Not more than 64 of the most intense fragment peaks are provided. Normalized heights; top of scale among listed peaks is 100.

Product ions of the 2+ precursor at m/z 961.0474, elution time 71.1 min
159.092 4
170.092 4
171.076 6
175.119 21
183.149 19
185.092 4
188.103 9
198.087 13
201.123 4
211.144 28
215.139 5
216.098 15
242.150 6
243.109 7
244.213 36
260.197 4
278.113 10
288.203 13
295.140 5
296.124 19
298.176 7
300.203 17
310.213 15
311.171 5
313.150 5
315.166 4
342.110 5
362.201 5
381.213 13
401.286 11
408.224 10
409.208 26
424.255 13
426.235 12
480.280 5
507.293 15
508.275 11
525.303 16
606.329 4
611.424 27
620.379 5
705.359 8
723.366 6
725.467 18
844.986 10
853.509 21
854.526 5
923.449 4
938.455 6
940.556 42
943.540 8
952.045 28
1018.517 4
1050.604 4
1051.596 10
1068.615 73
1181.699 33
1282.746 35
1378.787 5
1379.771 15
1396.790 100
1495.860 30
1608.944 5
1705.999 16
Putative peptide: QSPLVNTIQSQNPILLR (prob. 99%)
Mods: none
Monoisotopic mass: 1920.0793 Da
Error: +0.5 ppm
Backbone bonds with an ion: 13 of 16
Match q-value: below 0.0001
Source protein: Uncharacterized protein (EHI_007490, C4LYC1)
Protein's organism: Entamoeba histolytica
Assignments: y12 at 1396.790; y9 at 1068.615; y8 at 940.556; y11 at 1282.746; y10 at 1181.699; y13 at 1495.860; prec-H2O 2+ at 952.045; internal PL at 211.144; y5 at 611.424; b4-NH3 at 409.208; y1 at 175.119; internal PL-CO at 183.149; b3-NH3 at 296.124; y6 at 725.467; y15 at 1705.999; b5 at 525.303; b2 at 216.098; y12-NH3 at 1379.771; internal PLV at 310.213; b5-H2O at 507.293; internal PLVN at 424.255; b2-H2O at 198.087; y2 at 288.203; b4 at 426.235; y3 at 401.286; b5-NH3 at 508.275; y15-NH3 2+ at 844.986; b4-H2O at 408.224; y9-NH3 at 1051.596; a2 at 188.103; internal QN at 243.109; internal SPL at 298.176; b7-NH3 at 723.366; internal IQ at 242.150; y12-H2O at 1378.787; y14 at 1608.944; b3-H2O at 295.140; b3 at 313.150; internal TI at 215.139; internal VNT at 315.166; y9-H2O at 1050.604; internal SP at 185.092

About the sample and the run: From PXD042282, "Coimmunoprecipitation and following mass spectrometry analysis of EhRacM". The sample was taken from Entamoeba histolytica HM-1:IMSS. The sample: strain: HM-1:IMSS; material: trophozoites; genotype: empty vector (pEhEx-HA mock); treatment: DSP crosslinking; medium: BIS medium; extract: anti-HA co-immunoprecipitation eluate. Digestion: trypsin. The instrument was Orbitrap Fusion Lumos.